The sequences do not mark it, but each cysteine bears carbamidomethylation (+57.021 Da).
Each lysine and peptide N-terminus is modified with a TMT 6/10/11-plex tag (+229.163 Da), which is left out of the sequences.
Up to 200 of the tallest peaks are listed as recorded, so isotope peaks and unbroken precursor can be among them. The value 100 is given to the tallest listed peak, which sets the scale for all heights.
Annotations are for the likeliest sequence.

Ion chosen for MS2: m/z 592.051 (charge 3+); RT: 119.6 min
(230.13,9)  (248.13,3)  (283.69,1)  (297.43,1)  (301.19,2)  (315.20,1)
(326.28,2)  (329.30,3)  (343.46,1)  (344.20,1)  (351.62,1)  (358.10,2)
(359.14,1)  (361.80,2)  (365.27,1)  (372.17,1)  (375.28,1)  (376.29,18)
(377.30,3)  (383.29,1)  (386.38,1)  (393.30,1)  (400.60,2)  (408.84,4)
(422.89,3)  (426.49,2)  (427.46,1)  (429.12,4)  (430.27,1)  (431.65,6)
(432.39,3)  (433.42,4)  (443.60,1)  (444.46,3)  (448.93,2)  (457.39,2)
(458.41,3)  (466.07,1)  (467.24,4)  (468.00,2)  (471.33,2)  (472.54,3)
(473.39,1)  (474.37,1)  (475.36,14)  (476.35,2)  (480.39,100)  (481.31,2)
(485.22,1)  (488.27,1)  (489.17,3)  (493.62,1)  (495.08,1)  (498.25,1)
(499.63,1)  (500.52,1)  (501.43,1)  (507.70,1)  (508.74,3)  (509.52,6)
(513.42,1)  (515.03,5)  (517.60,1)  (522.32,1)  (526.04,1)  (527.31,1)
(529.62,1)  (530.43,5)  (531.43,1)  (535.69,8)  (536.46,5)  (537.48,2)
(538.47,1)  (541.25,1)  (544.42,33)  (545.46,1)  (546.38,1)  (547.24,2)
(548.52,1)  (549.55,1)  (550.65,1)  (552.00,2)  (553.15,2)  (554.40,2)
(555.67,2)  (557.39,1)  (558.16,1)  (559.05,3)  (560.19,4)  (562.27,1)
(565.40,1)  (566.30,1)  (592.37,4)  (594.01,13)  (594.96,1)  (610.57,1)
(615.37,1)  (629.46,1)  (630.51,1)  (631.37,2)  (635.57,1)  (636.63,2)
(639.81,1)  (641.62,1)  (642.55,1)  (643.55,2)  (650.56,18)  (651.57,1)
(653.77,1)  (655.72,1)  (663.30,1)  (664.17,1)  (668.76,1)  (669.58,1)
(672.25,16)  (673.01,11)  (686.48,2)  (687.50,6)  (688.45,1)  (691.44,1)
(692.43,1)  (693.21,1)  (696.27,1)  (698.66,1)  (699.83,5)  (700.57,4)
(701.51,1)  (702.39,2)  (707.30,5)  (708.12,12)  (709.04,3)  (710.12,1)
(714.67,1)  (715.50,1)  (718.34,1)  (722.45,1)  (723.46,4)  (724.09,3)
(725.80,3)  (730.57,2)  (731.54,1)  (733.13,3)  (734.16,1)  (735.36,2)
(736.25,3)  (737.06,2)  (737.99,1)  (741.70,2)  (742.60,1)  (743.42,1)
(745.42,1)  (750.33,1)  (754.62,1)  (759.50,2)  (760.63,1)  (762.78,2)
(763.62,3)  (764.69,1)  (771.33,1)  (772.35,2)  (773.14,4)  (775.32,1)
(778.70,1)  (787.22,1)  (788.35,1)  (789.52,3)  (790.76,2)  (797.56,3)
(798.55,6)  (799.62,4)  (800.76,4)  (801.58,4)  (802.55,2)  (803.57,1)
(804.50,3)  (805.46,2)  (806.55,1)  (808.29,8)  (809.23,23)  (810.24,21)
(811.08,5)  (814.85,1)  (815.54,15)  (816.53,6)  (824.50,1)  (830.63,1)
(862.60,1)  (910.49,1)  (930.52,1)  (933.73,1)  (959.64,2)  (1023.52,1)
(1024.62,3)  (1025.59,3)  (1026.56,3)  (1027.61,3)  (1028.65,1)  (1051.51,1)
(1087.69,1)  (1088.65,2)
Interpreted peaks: y1 +K (376.29) | y2 +V (475.36) | y4 +VL (687.50) | y5 +Q (815.54) | b1 +V (329.30) | b2 +K (686.48) | b5(2+) +GTD (480.39) | b6(2+) +Q (544.42) | b8(2+) +VL (650.56) | y1 isotope (377.30) | y2 isotope (476.35) | y4 isotope (688.45) | y5 isotope (816.53)
Putative peptide: VKGTDQVLVK (confident)
PTMs: only the fixed ones
Formula: C72[13C]12H147N16[15N]3O21
Cleavages seen: 6 of 9
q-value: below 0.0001
Protein's organism: Mus musculus
Precursor neutral mass: 1773.131 Da
Order not shown by the fragments: G3-D5, V7-L8

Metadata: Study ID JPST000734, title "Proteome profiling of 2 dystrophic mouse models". This sample is of Mus musculus origin. Sample conditions: strain: C57BL/6 background; material: tibialis anterior muscle; health: mixed: healthy and Duchenne muscular dystrophy models; time: 16 weeks of age; multiplexed genotypes: wild type, mdx, mdx52 (3 mice each). Protease for the digest: trypsin. Fragmentation was carried out by CID, with Q Exactive as the instrument. Fragment m/z values are accurate only to about 0.5.